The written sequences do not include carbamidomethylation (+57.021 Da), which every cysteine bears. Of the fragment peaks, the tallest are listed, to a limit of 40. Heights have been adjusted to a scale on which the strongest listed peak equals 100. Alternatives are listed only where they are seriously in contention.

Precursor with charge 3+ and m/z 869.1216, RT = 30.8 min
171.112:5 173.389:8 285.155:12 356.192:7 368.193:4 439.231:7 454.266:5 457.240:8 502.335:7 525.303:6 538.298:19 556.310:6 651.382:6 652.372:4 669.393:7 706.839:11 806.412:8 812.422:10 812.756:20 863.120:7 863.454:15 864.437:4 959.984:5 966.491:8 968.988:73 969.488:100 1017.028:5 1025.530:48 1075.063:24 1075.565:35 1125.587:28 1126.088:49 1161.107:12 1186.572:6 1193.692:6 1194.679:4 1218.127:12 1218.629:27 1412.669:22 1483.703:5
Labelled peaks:
  969.488 y18²⁺+i
  968.988 y18²⁺
  1126.088 y21²⁺+i
  1025.530 y19²⁺
  1075.565 y20²⁺+i
  1125.587 y21²⁺
  1218.629 y23²⁺+i
  1075.063 y20²⁺
  1412.669 y13
  812.756 y23³⁺+i
  538.298 b6-H2O
  863.454 p-NH3³⁺
  1218.127 y23²⁺
  285.155 b3
  1161.107 y22²⁺
  706.839 y13²⁺
  812.422 y23³⁺
  966.491 y9
  457.240 b5
  806.412 y15²⁺
  669.393 b7
  502.335 y5
  356.192 b4
  439.231 b5-H2O
  863.120 p-H2O³⁺
  1193.692 b12
  651.382 b7-H2O
  556.310 b6
  1186.572 y11
  525.303 int PLDKA
  454.266 int PLDK
  1483.703 y14
  959.984 y18-H2O²⁺
  171.112 b2
  652.372 b7-NH3
Likeliest peptide: AVNATVLPLDKAPEGYSDFDKGVAK [99%]
Error: -0.2 ppm
Intensity explained: 96%
Bond coverage: 12 of 24
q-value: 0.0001
Species: Ferrimicrobium acidiphilum
Order not shown by the fragments: A1-V2, P8-D10, P13-E14, G15-Y16, S17-D20, K21-K25

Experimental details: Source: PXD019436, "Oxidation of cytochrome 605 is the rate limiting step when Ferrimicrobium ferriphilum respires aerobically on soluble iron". Source species: Ferrimicrobium acidiphilum DSM 19497. Recorded for this sample: run type: fraction series; strain: DSM 19497; material: cells; fraction: basic reverse phase fraction 10. Proteins were proteolysed with trypsin. Setup: Orbitrap Fusion, HCD.